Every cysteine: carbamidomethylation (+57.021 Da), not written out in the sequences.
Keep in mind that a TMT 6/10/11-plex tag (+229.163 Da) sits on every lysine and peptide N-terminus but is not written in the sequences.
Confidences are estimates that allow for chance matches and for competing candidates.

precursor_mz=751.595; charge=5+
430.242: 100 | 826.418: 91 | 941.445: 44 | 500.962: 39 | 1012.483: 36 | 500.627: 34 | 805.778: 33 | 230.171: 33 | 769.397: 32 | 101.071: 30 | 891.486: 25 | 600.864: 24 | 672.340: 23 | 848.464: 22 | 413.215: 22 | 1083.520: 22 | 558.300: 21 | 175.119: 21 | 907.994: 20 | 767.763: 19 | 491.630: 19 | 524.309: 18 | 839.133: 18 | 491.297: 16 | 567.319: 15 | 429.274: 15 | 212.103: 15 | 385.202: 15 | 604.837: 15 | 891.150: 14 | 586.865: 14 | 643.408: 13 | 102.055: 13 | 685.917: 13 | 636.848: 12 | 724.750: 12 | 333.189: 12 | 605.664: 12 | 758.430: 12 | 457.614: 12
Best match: GPARPRPAPAIGEAEDKENQQAAN[+0.9840]GPNQPSAR
Confidence: 99%
Mods: deamidation on N24 | Elemental formula: C152[13C]8H259N49[15N]2O53 | Bonds covered: 20 of 31 | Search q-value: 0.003
Annotated peaks: y1 (175.119) | y3 (333.189) | y4 (430.242) | y5 (558.300) | y6 (672.340) | y7 (769.397) | y7 2+ (385.202) | y8 (826.418) | y9 (941.445) | y10 (1012.483) | y11 (1083.520) | b10 2+ (600.864) | b12 2+ (685.917) | b12 3+ (457.614) | b13 3+ (500.627) | b14 3+ (524.309) | b15 3+ (567.319) | b16 2+ (907.994) | b16 3+ (605.664) | b17 3+ (724.750) | b18 3+ (767.763) | b19 3+ (805.778) | b20 3+ (848.464) | b21 3+ (891.150) | y4-NH3 (413.215) | internal-PN (212.103) | Imm-Q (101.071) | Imm-E (102.055) | cleaved tag (230.171) | b13 3+ iso1 (500.962) | b21 3+ iso1 (891.486)

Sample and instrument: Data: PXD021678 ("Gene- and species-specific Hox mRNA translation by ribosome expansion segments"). Sample species: Mus musculus. Sample conditions: strain: C3H/10T1/2; material: cell lysate; extract: 4xS1m aptamer RNA pulldown, RNase A eluate. Digestion enzyme: trypsin. Mass spectrometer: LTQ Orbitrap Elite. Fragmentation method: HCD.